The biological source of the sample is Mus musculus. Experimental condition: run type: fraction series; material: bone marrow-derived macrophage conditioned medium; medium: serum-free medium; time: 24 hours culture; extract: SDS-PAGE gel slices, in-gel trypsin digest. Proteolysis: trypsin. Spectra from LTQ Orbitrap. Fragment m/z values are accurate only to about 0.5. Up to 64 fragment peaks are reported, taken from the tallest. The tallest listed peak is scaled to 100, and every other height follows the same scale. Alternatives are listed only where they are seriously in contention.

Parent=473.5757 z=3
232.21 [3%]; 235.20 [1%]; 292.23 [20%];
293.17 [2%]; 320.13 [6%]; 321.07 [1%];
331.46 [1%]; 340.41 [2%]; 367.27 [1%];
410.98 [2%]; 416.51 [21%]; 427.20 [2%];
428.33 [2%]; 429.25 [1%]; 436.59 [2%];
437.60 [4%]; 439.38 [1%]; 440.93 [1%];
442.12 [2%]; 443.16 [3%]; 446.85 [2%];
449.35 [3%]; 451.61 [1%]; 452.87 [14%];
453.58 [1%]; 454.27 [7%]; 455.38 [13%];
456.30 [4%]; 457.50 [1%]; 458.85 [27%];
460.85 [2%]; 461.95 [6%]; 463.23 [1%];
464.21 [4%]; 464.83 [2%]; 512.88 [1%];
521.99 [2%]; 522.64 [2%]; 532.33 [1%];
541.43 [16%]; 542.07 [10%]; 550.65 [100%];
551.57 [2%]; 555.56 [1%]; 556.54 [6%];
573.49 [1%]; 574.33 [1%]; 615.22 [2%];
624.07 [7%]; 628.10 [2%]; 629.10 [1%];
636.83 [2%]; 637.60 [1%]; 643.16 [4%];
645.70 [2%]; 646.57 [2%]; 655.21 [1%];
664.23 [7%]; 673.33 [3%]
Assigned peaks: 521.99 is y8 2+; 550.65 is y9 2+; 624.07 is y10 2+; 416.51 is y10 3+; 320.13 is b2; 464.21 is b4; 636.83 is b10 2+; 541.43 is y9-H2O 2+; 292.23 is a2
Ranked matches:
* (+57.02)-DFGSFEKFKEK (confidence 65%)
* D(+57.02)FGSFEKFKEK (confidence 20%)
The site of the modification is ambiguous.
From protein: Superoxide dismutase [Mn], mitochondrial (Sod2, P09671)
Residues: 124-134
Measured neutral mass: 1417.705 Da